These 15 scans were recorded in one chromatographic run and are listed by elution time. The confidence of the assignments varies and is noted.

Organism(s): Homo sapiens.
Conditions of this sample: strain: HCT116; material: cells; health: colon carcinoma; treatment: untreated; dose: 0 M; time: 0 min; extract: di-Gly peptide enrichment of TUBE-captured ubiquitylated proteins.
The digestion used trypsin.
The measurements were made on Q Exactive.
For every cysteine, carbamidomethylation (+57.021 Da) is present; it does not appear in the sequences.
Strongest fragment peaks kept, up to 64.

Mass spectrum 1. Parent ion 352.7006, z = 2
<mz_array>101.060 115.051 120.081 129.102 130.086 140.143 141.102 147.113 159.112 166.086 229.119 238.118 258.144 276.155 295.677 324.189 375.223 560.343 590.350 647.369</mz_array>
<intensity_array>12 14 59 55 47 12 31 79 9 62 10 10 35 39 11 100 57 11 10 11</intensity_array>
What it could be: no reliable match

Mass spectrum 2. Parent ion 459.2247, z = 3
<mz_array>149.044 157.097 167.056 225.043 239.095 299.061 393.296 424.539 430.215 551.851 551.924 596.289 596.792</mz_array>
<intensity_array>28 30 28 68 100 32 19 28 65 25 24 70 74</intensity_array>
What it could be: no peptide assigned

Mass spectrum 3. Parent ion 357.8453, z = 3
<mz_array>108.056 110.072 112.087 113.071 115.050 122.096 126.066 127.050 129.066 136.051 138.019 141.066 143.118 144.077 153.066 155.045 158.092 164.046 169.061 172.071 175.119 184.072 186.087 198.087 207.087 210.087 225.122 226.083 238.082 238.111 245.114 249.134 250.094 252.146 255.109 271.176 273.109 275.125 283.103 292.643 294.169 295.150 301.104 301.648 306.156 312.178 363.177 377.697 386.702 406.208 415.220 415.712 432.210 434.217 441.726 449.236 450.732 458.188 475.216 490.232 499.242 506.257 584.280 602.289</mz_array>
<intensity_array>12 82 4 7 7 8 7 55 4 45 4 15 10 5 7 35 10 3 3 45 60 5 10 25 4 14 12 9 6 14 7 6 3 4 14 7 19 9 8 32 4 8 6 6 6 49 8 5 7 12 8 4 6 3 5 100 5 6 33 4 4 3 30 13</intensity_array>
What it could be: none found

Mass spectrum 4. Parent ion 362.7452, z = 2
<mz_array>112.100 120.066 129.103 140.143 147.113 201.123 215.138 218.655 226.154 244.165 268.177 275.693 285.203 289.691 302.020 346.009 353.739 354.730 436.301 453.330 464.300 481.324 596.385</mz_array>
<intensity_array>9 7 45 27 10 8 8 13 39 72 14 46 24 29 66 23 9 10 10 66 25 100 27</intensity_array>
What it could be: no confident match

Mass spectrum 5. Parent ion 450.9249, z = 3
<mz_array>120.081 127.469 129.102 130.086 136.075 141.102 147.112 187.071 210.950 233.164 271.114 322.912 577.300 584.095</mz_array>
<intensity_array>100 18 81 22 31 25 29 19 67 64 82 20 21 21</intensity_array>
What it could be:
1. KKM[+15.9949]TRITPTMK 55%
2. KKMTRITPTM[+15.9949]K 15%
The fragments leave the site open.
What each peak is (best match): [(129.102, "b2(2+)"), (130.086, "y1-17"), (147.112, "y1"), (577.300, "y5")]

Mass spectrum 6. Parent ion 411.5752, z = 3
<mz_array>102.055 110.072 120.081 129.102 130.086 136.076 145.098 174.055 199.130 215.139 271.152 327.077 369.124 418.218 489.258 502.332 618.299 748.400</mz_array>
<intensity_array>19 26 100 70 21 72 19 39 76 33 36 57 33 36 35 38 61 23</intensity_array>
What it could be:
1. RNFAELK[+114.0429]IK 95%
What each peak is: [(102.055, "imm E"), (120.081, "imm F"), (129.102, "y1-18"), (130.086, "y1-17"), (271.152, "b2"), (418.218, "b3"), (489.258, "b4"), (502.332, "y3"), (618.299, "b5")]

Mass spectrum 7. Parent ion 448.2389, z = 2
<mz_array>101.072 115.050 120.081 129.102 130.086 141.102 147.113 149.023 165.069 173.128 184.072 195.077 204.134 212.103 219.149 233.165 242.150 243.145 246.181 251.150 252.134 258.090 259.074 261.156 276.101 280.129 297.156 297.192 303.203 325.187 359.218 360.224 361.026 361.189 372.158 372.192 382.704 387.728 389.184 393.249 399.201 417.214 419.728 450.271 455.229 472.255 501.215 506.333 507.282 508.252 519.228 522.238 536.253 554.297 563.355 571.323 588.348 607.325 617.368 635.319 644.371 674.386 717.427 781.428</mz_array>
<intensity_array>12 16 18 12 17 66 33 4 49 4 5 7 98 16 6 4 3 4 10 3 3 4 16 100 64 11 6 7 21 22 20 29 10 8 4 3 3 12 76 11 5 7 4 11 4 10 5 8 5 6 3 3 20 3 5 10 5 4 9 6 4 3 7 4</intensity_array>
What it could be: no reliable match

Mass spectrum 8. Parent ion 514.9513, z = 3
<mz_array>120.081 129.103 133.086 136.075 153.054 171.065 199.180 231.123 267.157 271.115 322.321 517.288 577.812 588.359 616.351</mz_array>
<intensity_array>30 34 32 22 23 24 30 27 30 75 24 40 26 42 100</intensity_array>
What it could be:
1. KFFSASSRVGSK[+114.0429]K 35%
2. K[+114.0429]FFSASSRVGSKK 15%
3. KFFSASSRVGSKK[+114.0429] 5%
The fragments leave the site open.
What each peak is (best match): [(120.081, "imm F"), (129.103, "y1-18"), (267.157, "y4(2+)"), (517.288, "y9(2+)"), (577.812, "b11(2+)")]

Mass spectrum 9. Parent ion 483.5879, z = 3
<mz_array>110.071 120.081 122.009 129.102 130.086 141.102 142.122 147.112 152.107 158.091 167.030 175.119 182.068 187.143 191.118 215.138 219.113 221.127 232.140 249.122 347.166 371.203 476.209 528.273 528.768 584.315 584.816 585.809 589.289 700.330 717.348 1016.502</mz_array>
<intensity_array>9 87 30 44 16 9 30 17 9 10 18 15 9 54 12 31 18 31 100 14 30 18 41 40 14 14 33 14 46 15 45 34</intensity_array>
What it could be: unidentified

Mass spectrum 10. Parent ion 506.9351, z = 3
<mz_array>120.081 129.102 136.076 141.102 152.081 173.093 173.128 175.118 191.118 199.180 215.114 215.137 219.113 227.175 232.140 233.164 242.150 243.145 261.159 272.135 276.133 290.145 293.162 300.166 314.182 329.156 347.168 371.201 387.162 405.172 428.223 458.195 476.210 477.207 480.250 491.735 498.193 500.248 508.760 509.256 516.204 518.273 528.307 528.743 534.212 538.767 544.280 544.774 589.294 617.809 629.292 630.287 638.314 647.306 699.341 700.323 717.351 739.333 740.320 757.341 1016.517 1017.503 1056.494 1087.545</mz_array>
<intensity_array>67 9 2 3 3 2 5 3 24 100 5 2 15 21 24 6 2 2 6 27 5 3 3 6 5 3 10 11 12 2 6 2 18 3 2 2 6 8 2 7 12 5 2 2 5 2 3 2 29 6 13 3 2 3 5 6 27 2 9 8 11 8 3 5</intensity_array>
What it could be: unassigned

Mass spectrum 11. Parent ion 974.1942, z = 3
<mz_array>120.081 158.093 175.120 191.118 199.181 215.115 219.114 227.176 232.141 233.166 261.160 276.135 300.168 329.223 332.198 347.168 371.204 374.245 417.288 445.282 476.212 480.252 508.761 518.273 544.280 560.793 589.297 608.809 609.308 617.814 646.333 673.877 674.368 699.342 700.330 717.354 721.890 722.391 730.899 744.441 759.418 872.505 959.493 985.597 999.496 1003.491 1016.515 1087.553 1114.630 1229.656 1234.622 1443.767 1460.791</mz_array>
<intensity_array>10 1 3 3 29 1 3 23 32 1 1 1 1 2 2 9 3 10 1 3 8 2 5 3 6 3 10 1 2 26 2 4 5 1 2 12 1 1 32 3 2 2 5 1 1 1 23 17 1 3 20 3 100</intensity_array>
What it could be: no confident match

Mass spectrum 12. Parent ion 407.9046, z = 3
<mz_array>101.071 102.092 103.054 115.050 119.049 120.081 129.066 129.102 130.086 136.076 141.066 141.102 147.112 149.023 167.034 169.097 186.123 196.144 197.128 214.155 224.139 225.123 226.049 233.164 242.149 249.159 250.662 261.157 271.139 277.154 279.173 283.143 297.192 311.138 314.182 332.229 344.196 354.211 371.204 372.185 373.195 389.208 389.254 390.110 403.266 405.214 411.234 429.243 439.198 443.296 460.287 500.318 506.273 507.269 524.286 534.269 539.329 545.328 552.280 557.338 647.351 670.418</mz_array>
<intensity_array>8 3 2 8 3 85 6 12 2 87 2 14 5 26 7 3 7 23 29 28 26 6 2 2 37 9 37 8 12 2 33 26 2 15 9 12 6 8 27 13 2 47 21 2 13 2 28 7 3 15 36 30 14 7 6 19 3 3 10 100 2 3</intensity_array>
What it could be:
1. QLFYLPAK[+114.0429]K 99%
What each peak is: [(101.071, "a1"), (120.081, "imm F"), (129.102, "y1-18"), (130.086, "y1-17"), (136.076, "imm Y"), (141.102, "internal PA-28"), (147.112, "y1"), (169.097, "internal PA"), (214.155, "a2"), (224.139, "b2-18"), (225.123, "b2-17"), (233.164, "internal LF-28"), (242.149, "b2"), (249.159, "internal YL-28"), (261.157, "internal LF"), (277.154, "internal YL"), (279.173, "y4(2+)"), (283.143, "internal FY-28"), (311.138, "internal FY"), (314.182, "internal AK[+114.0429]"), (371.204, "b3-18"), (389.254, "y2"), (411.234, "internal PAK[+114.0429]"), (460.287, "y3"), (524.286, "a4"), (534.269, "b4-18"), (539.329, "y4-18"), (552.280, "b4"), (557.338, "y4"), (647.351, "b5-18"), (670.418, "y5")]

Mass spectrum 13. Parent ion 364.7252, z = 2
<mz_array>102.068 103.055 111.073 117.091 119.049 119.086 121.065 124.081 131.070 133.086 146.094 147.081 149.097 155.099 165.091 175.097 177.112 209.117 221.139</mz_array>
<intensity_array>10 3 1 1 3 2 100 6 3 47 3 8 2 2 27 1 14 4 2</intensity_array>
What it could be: unassigned

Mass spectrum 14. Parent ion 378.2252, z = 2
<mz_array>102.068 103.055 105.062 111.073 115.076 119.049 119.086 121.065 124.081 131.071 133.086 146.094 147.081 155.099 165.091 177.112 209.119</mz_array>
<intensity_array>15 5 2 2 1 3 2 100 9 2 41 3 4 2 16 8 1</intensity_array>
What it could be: unknown

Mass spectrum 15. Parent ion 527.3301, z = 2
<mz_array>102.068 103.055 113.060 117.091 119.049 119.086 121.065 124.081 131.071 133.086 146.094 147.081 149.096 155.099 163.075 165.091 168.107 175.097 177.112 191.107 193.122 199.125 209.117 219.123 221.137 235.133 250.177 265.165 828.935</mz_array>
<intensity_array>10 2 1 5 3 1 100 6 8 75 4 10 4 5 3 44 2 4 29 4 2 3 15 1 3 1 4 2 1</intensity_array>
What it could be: no confident match